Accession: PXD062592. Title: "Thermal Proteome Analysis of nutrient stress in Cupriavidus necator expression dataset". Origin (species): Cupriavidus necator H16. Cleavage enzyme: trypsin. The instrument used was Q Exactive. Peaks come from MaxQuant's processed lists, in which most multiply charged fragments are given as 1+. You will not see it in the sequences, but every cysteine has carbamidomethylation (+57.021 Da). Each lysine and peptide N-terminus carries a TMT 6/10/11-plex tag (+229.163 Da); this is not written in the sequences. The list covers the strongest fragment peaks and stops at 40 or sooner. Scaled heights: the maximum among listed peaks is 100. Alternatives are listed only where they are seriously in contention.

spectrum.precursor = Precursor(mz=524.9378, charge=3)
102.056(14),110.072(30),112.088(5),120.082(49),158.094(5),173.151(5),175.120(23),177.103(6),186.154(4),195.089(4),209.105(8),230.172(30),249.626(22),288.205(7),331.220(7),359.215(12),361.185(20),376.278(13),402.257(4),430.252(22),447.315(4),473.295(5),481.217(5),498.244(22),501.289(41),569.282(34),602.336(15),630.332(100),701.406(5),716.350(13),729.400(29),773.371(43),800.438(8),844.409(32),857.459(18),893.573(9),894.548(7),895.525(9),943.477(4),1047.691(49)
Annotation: 102.06 E immonium, 110.07 H immonium, 112.09 R-NH3 immonium, 120.08 F immonium, 158.09 y1-NH3, 175.12 y1, 195.09 int(HG), 209.11 int(AH), 230.17 tag ion, 249.63 y4++, 331.22 a1, 359.22 b1, 361.19 y3, 402.26 a2, 430.25 b2, 473.30 a3, 481.22 y4-NH3, 498.24 y4, 501.29 b3, 569.28 y5, 602.34 a4, 630.33 b4, 701.41 a5, 716.35 y6, 729.40 b5, 773.37 y7, 800.44 b6, 844.41 y8, 857.46 b7, 943.48 y9
Top candidate: EAAEVAGFAHGER
How sure: firm, 99%
Mods: only the fixed ones
Molecular formula: C65[13C]4H106N19[15N]O22
Calculated mass: 1571.7895 Da
Mass error: +1.3 ppm
Intensity explained: 85%
Cleavages seen: 11 of 12
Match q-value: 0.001
From protein: DRBM domain-containing protein (H16_A1154, Q0KCH6)
Observed mass: 1571.792 Da
Order not shown by the fragments: G11-E12